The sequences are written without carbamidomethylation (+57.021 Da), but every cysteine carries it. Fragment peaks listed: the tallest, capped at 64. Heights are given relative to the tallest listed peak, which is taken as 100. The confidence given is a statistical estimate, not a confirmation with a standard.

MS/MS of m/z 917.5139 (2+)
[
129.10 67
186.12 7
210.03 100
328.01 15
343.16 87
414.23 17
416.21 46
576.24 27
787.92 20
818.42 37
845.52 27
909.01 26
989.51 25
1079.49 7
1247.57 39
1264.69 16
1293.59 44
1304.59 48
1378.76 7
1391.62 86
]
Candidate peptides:
* KVEVNGPGAHPLFVELK | 0.90
Monoisotopic mass: 1833.0149 Da | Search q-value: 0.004 | Protein: Glutathione peroxidase (gpx, Q88LQ5) | Position in protein: 96-112 | Residues whose order the peaks leave open: K1-V4, G6-H10, P11-E15, L16-K17
Peak annotations: 845.52 (y7), 1264.69 (y12), 1378.76 (y13), 989.51 (b10), 787.92 (b15^2+), 129.10 (y1-18), 909.01 (p-17^2+)

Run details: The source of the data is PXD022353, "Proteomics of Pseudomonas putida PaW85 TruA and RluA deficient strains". This one is from Pseudomonas putida KT2440. Experimental condition: strain: PaW85 (KT2440 isogenic); material: whole cells; genotype: truA deletion; medium: M9 glucose + casamino acids; time: mid-log phase. The digestion used trypsin. The instrument used was LTQ Orbitrap XL.